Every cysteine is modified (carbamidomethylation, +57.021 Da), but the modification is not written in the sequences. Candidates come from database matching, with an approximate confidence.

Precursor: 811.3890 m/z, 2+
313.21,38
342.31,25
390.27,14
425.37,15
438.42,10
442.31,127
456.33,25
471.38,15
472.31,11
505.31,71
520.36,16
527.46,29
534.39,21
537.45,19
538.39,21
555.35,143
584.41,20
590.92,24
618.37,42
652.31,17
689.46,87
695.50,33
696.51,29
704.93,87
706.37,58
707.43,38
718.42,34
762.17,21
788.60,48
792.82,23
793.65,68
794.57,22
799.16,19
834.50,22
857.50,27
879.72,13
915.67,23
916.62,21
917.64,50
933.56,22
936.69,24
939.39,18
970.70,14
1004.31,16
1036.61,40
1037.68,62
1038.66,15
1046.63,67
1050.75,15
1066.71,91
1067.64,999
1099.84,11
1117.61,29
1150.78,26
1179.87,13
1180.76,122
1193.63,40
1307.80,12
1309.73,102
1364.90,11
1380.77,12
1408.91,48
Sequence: VSAGNFEEVAIDNEK (confidence 99%)
Mods: none; Theoretical neutral mass: 1620.7631 Da; Precursor mass error: +0.2 ppm; From protein: Phage repressor (NWMN_1812, A0A0H3K9C9); Residues: 85-99; Precursor neutral mass: 1620.763 Da; Stretches of unproven order: A3-N5, N13-K15
Ions assigned: 390.27 (y3); 505.31 (y4); 618.37 (y5); 689.46 (y6); 788.60 (y7); 917.64 (y8); 1046.63 (y9); 1193.63 (y10); 718.42 (y13++); 762.17 (y14++); 834.50 (b8); 933.56 (b9); 1117.61 (b11)

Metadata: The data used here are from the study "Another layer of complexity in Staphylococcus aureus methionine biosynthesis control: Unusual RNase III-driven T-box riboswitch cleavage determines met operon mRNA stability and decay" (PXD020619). The specimen is from Staphylococcus aureus subsp. aureus str. Newman. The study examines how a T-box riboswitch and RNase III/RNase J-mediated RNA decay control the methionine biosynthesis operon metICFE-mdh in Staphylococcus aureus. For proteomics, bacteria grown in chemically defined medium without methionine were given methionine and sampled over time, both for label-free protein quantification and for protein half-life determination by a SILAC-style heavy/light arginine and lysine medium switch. Experimental condition: strain: Newman; material: cells; medium: chemically defined medium without methionine; treatment: methionine addition after methionine deprivation; dose: 10 mM methionine. The digestion used trypsin. Fragment m/z values are accurate only to about 0.5.